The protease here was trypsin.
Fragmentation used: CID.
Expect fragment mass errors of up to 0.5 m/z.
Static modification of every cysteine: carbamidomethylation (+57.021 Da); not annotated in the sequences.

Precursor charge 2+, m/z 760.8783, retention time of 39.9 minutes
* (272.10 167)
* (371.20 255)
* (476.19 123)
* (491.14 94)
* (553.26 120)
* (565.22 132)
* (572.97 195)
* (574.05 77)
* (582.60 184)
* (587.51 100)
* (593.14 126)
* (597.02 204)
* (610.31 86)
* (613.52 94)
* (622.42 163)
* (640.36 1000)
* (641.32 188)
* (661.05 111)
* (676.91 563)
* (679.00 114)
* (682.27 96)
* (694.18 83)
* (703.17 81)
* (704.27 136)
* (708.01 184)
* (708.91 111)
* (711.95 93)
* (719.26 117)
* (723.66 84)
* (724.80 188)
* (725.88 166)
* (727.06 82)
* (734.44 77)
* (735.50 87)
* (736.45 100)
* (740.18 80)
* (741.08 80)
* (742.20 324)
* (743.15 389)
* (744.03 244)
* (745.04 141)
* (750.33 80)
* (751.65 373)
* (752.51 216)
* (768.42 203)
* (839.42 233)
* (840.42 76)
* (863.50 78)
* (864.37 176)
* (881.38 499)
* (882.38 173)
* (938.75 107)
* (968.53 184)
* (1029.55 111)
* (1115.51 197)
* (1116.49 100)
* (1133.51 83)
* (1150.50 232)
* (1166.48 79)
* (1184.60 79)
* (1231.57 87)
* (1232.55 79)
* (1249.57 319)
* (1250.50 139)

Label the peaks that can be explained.
272.10	y2 +PR
371.20	y3 +V
640.36	y6 +PAT
768.42	y7 +Q
839.42	y8 +A
968.53	y9 +E
1115.51	y10 +F
553.26	b4
682.27	b5 +E
881.38	b7 +AQ
1150.50	b10 +PAT
1249.57	b11 +V
750.33	y7-H2O
863.50	b7-H2O
864.37	b7-NH3
1133.51	b10-NH3
1231.57	b11-H2O
622.42	y11²⁺ or y6-H2O
751.65	prec-H2O²⁺
641.32	y6 iso1
840.42	y8 iso1
882.38	b7 iso1
1116.49	y10 iso1
1250.50	b11 iso1

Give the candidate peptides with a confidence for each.
YNQFEAQPATVPR (confidence 99%)